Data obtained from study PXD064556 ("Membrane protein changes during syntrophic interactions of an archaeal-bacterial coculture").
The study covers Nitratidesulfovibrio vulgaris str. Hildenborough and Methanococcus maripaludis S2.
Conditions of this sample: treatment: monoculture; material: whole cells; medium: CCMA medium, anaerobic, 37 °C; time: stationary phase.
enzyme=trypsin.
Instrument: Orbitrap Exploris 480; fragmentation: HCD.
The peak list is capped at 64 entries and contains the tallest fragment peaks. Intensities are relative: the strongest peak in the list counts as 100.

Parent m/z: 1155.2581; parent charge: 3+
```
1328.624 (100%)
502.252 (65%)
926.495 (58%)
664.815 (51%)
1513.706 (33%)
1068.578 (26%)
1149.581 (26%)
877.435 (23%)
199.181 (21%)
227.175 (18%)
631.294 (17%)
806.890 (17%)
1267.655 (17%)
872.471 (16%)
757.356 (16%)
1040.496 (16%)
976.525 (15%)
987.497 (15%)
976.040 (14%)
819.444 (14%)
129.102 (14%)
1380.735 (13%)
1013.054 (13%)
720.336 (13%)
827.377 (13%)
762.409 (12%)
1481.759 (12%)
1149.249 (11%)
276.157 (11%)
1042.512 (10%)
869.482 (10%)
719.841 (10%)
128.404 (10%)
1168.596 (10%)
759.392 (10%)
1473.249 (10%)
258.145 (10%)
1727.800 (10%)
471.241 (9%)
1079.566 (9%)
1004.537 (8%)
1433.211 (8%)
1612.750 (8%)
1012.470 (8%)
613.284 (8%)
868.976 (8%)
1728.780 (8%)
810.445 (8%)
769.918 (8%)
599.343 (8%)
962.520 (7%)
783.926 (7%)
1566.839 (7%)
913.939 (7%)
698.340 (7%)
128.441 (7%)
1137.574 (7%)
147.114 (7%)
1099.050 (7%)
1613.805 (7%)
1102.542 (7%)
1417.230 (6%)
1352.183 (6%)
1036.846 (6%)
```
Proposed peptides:
- LLEDKYDYKVISVAVDVGQPEDDLKEPEEK - 99%
Elemental formula: C154H243N35O55 | Precursor mass error: +6.7 ppm | Backbone bonds with an ion: 25 of 29 | Taxon: Methanococcus maripaludis | Precursor neutral mass: 3462.752 Da
Fragment assignments:
y1-H2O+	129.102
y1+	147.114
a2+	199.181
b2+	227.175
y2-H2O+	258.145
y2+	276.157
b4+	471.241
y4+	502.252
b5+	599.343
y5-H2O+	613.284
y5+	631.294
y11++	664.815
int. PEDDLK	698.340
y12-H2O++	719.841
y12-NH3++	720.336
y13++	757.356
y6+	759.392
b6+	762.409
b13++	783.926
y14++	806.890
b14-H2O++	810.445
b14++	819.444
b15++	868.976
b15++ iso1	869.482
y7+	872.471
b7+	877.435
y16++	913.939
b16++	926.495
b17++	976.040
y8+	987.497
b18++	1004.537
y27+++	1036.846
b8+	1040.496
y19++	1042.512
b19++	1068.578
y20++	1099.050
y9+	1102.542
p-H2O+++	1149.249
p-NH3+++	1149.581
b9+	1168.596
b10+	1267.655
y11+	1328.624
b11+	1380.735
b25++	1417.230
y25++	1433.211
b26-NH3++	1473.249
b26++	1481.759
y13+	1513.706
b13+	1566.839
y14+	1612.750
y15+	1727.800